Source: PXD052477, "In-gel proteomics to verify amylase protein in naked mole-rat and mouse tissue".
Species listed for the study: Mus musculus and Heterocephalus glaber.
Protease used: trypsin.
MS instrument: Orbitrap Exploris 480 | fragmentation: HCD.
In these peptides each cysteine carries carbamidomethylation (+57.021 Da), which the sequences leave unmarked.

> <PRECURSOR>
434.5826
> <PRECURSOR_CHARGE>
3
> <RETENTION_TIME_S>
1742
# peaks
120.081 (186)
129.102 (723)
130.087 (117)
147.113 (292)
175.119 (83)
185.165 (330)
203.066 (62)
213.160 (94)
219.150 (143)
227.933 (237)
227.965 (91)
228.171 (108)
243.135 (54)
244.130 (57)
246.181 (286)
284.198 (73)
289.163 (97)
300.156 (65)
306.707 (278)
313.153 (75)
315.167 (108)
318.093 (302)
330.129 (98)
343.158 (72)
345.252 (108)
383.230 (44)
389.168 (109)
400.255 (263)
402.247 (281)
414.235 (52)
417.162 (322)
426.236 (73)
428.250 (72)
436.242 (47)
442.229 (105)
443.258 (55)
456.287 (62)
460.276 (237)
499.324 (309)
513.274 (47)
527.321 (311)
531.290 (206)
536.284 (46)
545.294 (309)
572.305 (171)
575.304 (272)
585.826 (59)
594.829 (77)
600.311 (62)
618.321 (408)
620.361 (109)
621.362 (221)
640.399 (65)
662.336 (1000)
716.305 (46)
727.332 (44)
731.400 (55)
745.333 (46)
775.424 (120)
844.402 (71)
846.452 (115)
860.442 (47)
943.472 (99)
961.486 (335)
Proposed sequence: IVKDALSDDVVK [99%]
PTMs: none
Elemental formula: C57H100N14O20
Calculated monoisotopic mass: 1300.7238 Da
Explained intensity: 63%
Protein match: Hydroxysteroid dehydrogenase-like protein 2 (Hsdl2, G5BWR7)
Neutral mass: 1300.726 Da
Order taken from the database: none
Fragment matches:
662.336  y6
129.102  y1-H2O
961.486  y9
185.165  a2
417.162  internal SDDV
527.321  b5
499.324  a5
545.294  y10^2
318.093  internal SDD
147.113  y1
246.181  y2
575.304  y5
460.276  y4
775.424  y7
130.087  y1-NH3
846.452  y8
345.252  y3
315.167  internal KDA
228.171  y2-H2O
943.472  y9-H2O
330.129  internal DDV
213.160  b2
594.829  y11^2
428.250  internal KDAL
300.156  internal DAL
640.399  b6
203.066  internal SD
456.287  b4
585.826  y11-H2O^2
244.130  internal KD
414.235  internal VKDA
536.284  y10-H2O^2